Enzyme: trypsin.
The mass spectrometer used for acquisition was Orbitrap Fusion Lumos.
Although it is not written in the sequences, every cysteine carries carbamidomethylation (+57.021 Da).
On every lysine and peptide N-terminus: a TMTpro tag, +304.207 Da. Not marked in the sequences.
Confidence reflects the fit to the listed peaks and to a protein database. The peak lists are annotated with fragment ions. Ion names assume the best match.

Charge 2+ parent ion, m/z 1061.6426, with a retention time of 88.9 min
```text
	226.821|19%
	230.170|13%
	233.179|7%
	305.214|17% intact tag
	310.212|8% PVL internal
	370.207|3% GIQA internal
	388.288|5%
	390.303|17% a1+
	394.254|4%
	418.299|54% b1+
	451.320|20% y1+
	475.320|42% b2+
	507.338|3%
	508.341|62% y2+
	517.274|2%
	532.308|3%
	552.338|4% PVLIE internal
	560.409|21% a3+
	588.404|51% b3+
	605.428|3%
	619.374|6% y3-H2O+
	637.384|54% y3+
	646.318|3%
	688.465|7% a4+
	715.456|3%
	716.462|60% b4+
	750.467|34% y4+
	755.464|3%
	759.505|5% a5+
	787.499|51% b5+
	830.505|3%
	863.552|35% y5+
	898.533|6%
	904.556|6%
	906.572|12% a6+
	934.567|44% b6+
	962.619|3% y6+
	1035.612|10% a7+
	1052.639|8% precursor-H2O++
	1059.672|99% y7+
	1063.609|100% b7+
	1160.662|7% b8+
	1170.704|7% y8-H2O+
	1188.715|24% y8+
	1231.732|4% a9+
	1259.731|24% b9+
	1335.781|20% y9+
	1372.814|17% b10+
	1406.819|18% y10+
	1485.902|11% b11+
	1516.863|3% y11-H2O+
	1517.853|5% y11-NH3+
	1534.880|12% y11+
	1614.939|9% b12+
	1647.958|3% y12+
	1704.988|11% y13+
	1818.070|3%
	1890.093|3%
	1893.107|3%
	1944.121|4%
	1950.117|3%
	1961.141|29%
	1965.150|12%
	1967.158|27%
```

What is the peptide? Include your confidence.
LGIQAFEPVLIEGK - 0.99

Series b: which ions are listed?
b1, b2, b3, b4, b5, b6, b7, b8, b9, b10, b11 and b12.

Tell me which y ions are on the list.
y1, y2, y3, y4, y5, y6, y7, y8, y9, y10, y11, y12 and y13.